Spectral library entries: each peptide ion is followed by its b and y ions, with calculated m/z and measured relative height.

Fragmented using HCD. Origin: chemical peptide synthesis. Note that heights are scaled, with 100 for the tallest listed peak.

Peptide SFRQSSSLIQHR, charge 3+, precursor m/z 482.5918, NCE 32
156.59; I=4 y2++ | 175.12; I=30 y1 | 220.62; I=2 y3++ | 235.11; I=1 b2 | 260.14; I=1 b4++ | 277.16; I=15 y4++ | 303.65; I=4 b5++ | 312.18; I=29 y2 | 333.71; I=6 y5++ | 377.22; I=1 y6++ |
390.69; I=2 b7++ | 391.21; I=5 b3 | 440.24; I=100 y3 | 447.23; I=4 b8++ | 519.27; I=7 b4 | 553.32; I=93 y4 | 606.30; I=14 b5 | 666.40; I=20 y5 | 679.87; I=6 y11++ | 693.33; I=14 b6 |
753.44; I=18 y6 | 780.36; I=61 b7 | 840.47; I=5 y7 | 893.45; I=50 b8 | 1006.53; I=6 b9 | 1134.59; I=5 b10

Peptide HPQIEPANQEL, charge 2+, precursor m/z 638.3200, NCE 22
132.10; I=5 y1 | 235.12; I=7 b2 | 261.14; I=15 y2 | 351.68; I=3 b6++ | 387.20; I=4 b7++ | 389.20; I=11 y3 | 444.22; I=15 b8++ | 476.26; I=9 b4 | 503.25; I=7 y4 | 508.25; I=67 b9++ |
572.77; I=100 b10++ | 605.30; I=85 b5 | 671.34; I=35 y6 | 702.36; I=2 b6 | 773.39; I=43 b7 | 800.38; I=3 y7 | 887.44; I=44 b8 | 1015.50; I=47 b9 | 1041.52; I=1 y9 | 1144.54; I=6 b10

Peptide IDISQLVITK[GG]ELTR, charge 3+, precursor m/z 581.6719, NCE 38
175.12; I=10 y1 | 229.12; I=38 b2 | 276.17; I=10 y2 | 342.20; I=5 b3 | 380.72; I=2 y5++ | 389.25; I=13 y3 | 429.23; I=3 b4 | 431.24; I=7 y6++ | 487.79; I=4 y7++ | 518.29; I=25 y4 |
557.29; I=18 b5 | 593.86; I=1 y9++ | 670.38; I=6 b6 | 760.43; I=27 y5 | 769.45; I=2 b7 | 861.48; I=82 y6 | 974.56; I=100 y7 | 1073.63; I=66 y8 | 1186.72; I=30 y9 | 1314.77; I=4 y10 |
1401.81; I=5 y11

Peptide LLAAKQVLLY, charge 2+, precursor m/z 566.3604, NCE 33
182.08; I=100 y1 | 227.18; I=28 b2 | 295.17; I=31 y2 | 298.21; I=7 b3 | 362.74; I=2 b7++ | 369.25; I=3 b4 | 497.34; I=4 b5 | 625.40; I=12 b6 | 724.47; I=58 b7 | 763.47; I=3 y6 |
834.51; I=3 y7 | 837.56; I=30 b8 | 905.55; I=14 y8

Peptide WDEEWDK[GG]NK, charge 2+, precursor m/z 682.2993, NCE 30
147.11; I=32 y1 | 261.16; I=48 y2 | 302.11; I=39 b2 | 431.16; I=24 b3 | 503.29; I=45 y3 | 560.20; I=19 b4 | 618.32; I=65 y4 | 804.40; I=100 y5 | 933.44; I=38 y6 | 1062.49; I=77 y7 |
1177.51; I=78 y8

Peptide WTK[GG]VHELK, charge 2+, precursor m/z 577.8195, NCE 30
147.11; I=45 y1 | 260.20; I=54 y2 | 288.13; I=22 b2 | 389.24; I=26 y3 | 434.26; I=21 y6++ | 448.22; I=12 b6++ | 484.78; I=37 y7++ | 504.77; I=10 b7++ | 526.30; I=60 y4 | 530.27; I=16 b3 |
625.37; I=46 y5 | 629.34; I=10 b4 | 766.40; I=11 b5 | 867.50; I=100 y6 | 895.44; I=30 b6 | 968.55; I=85 y7 | 1008.53; I=23 b7

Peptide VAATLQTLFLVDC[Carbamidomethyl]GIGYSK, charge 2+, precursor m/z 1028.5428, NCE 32
147.11; I=17 y1 | 171.11; I=33 b2 | 234.14; I=31 y2 | 242.15; I=26 b3 | 343.20; I=42 b4 | 397.21; I=12 y3 | 454.23; I=66 y4 | 456.28; I=11 b5 | 567.31; I=12 y5 | 584.34; I=7 b6 |
624.34; I=33 y6 | 685.39; I=10 b7 | 784.37; I=63 y7 | 798.47; I=7 b8 | 899.39; I=76 y8 | 998.46; I=72 y9 | 1111.55; I=66 y10 | 1258.61; I=100 y11 | 1371.70; I=56 y12 | 1472.75; I=63 y13 |
1600.80; I=32 y14 | 1713.89; I=10 y15